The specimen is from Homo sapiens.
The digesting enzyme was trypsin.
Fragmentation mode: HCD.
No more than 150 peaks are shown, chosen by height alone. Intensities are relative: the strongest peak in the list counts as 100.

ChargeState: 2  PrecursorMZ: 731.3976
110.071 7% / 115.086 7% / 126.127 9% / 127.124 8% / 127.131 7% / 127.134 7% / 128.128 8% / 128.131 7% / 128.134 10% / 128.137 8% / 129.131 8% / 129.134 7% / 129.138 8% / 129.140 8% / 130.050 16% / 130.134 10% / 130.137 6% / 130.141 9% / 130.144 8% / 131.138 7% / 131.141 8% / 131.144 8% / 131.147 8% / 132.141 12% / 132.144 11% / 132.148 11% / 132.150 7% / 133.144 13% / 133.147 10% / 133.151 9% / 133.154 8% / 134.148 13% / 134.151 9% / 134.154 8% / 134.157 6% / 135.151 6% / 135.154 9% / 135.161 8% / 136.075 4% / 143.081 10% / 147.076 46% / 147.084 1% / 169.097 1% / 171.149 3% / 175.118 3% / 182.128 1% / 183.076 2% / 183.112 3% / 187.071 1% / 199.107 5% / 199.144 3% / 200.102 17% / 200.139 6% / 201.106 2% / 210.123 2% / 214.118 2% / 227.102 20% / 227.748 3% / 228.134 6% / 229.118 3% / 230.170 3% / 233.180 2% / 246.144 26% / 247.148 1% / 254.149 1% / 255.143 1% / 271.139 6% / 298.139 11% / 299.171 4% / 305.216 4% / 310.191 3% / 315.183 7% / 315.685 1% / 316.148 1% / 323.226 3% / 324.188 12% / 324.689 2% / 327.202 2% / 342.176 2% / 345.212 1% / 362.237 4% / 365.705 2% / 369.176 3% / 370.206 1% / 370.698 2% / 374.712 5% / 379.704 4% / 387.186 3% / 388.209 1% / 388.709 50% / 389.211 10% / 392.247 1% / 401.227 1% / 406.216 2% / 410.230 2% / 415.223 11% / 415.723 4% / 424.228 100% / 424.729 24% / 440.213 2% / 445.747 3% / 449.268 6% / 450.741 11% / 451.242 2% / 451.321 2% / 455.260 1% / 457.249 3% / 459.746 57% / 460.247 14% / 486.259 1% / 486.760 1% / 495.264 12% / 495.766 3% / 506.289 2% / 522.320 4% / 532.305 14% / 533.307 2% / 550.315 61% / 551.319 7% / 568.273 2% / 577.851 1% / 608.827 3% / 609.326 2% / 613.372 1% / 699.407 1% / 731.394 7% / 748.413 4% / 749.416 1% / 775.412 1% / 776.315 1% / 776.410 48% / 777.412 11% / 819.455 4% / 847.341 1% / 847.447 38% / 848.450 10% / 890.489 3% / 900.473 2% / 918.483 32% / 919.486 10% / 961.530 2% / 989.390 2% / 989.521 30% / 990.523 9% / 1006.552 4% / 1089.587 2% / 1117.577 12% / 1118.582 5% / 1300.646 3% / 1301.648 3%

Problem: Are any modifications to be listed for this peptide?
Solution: Yes; a TMTpro tag on the N-terminus.

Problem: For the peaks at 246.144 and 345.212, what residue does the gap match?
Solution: The residue mass of valine (V) is 99.068, which matches the gap of 99.068.

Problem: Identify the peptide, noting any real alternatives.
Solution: [TMTpro]-GSTPEAAAQVVQ
Assignment confidence: near certain, 99%

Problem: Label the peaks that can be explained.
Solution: 550.315: b3 | 776.410: b5 | 147.076: y1 | 847.447: b6 | 918.483: b7 | 989.521: b8 | 246.144: y2 | 532.305: b3-18 | 133.144: reporter | 134.148: reporter | 1117.577: b9 | 132.141: reporter | 132.144: reporter | 132.148: reporter | 777.412: b5 iso1 | 298.139: internal PEA | 128.134: reporter | 848.450: b6 iso1 | 130.134: reporter | 133.147: reporter | 919.486: b7 iso1 | 133.151: reporter | 130.141: reporter | 135.154: reporter | 134.151: reporter | 990.523: b8 iso1 | 126.127: reporter | 134.154: reporter | 128.137: reporter | 133.154: reporter | 127.124: reporter | 131.144: reporter | 131.147: reporter | 129.140: reporter | 135.161: reporter | 131.141: reporter | 129.138: reporter | 130.144: reporter | 128.128: reporter | 129.131: reporter | 128.131: reporter | 132.150: reporter | 129.134: reporter | 551.319: b3 iso1 | 131.138: reporter | 731.394: prec^2 | 127.134: reporter | 127.131: reporter | 130.137: reporter | 228.134: y2-18 | 134.157: reporter | 135.151: reporter | 271.139: internal AAQ | 449.268: b2 | 1118.582: b9 iso1 | 299.171: internal AQV | 305.216: tag ion | 748.413: a5 | 362.237: b1 | 522.320: a3 | 819.455: a6 | 369.176: internal PEAA | 890.489: a7 | 229.118: y2-17 | 1089.587: a9 | 327.202: y3-18 | 440.213: internal PEAAA | 533.307: b3-18 iso1 | 568.273: internal PEAAAQ | 961.530: a8 | 342.176: internal AAAQ | 214.118: internal AAA | 900.473: b7-18 | 247.148: y2 iso1 | 370.206: internal AAQV | 345.212: y3 | 749.416: a5 iso1 | 455.260: y4-18

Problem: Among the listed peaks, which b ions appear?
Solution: b1, b2, b3, b5, b6, b7, b8 and b9.

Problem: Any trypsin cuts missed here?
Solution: Zero missed sites.